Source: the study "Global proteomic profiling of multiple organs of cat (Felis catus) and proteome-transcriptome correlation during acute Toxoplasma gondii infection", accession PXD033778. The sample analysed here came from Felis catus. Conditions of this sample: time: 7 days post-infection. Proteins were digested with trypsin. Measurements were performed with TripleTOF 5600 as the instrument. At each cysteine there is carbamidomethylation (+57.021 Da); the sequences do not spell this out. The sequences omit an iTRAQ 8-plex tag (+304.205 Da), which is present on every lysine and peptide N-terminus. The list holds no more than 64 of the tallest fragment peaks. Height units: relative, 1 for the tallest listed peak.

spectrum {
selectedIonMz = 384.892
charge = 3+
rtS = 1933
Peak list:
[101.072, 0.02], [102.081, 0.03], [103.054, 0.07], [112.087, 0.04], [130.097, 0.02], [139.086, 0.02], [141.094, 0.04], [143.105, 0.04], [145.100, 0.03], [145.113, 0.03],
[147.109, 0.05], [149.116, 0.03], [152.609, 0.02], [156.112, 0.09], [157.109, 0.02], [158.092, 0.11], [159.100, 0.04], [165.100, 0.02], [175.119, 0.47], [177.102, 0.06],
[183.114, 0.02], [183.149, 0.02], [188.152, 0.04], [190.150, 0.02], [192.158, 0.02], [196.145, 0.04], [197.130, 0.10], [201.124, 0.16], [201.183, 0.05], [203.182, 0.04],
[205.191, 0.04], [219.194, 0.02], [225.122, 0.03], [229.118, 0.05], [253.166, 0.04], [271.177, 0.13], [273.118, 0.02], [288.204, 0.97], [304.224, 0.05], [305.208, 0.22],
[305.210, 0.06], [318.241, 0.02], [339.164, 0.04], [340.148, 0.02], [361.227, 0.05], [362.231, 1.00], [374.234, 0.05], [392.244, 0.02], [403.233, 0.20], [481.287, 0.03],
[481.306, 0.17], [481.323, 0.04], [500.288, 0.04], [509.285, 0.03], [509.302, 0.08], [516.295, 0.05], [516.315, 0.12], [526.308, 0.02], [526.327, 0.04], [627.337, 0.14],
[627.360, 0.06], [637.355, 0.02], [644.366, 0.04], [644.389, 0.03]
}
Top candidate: GFQLDLR (confident)
Modifications: only the fixed ones | Formula: C45[13C]7H85N14[15N]O14 | Protein: Fibrillin 1 (FBN1, A0ABI7XLN5) | Organism: Felis catus | Precursor neutral mass: 1151.654 Da
Ion assignments:
m/z 101.072: Q immonium
m/z 112.087: R-NH3 immonium
m/z 157.109: y1-H2O
m/z 158.092: y1-NH3
m/z 175.119: y1
m/z 201.124: int(LD-CO)
m/z 229.118: int(LD)
m/z 271.177: y2-NH3
m/z 288.204: y2
m/z 305.210: tag ion
m/z 362.231: b1
m/z 403.233: y3
m/z 481.306: a2
m/z 509.302: b2
m/z 516.315: y4
m/z 627.337: y5-NH3
m/z 637.355: b3
m/z 644.366: y5